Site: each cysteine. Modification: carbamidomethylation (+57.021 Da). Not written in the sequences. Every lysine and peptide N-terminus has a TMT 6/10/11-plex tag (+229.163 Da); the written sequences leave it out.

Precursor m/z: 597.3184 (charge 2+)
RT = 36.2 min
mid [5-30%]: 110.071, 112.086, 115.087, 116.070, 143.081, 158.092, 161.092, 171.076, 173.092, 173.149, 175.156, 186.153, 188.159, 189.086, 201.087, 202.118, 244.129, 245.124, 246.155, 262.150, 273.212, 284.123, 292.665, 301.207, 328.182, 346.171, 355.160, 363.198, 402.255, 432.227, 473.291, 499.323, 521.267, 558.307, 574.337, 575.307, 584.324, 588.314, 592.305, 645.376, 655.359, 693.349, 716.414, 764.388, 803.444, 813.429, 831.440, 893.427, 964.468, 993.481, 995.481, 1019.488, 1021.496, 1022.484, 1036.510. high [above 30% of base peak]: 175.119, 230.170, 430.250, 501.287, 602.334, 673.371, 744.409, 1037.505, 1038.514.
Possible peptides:
  AEATAASTSR - 99%
Modifications: only the fixed ones | Formula: C45[13C]4H85N14[15N]O19 | Calculated monoisotopic mass: 1192.6251 Da | Explained intensity: 70% | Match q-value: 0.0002 | Protein: Synaptosomal-associated protein 29 (SNAP29, O95721) | Species: Homo sapiens | Residues whose order the peaks leave open: none
Peak annotations: [(112.086, "imm. R-NH3"), (115.087, "internal AA-CO"), (143.081, "internal AA"), (158.092, "y1-NH3"), (161.092, "internal ST-CO"), (171.076, "internal ST-H2O"), (173.092, "internal AT"), (175.119, "y1"), (189.086, "internal ST"), (201.087, "internal EA"), (230.170, "intact tag"), (244.129, "internal ATA"), (245.124, "y2-NH3"), (262.150, "y2"), (273.212, "a1"), (301.207, "b1"), (346.171, "y3-NH3"), (363.198, "y3"), (402.255, "a2"), (430.250, "b2"), (473.291, "a3"), (501.287, "b3"), (521.267, "y5"), (574.337, "a4"), (584.324, "b4-H2O"), (588.314, "precursor-H2O 2+"), (592.305, "y6"), (602.334, "b4"), (645.376, "a5"), (655.359, "b5-H2O"), (673.371, "b5"), (693.349, "y7"), (716.414, "a6"), (744.409, "b6"), (764.388, "y8"), (803.444, "a7"), (813.429, "b7-H2O"), (831.440, "b7"), (893.427, "y9")]

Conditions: Species of origin: Homo sapiens. The sample: strain: KKU-055; material: biliary tract cancer cells; extract: whole proteome. Proteins were cut into peptides with trypsin. Spectra from Q Exactive.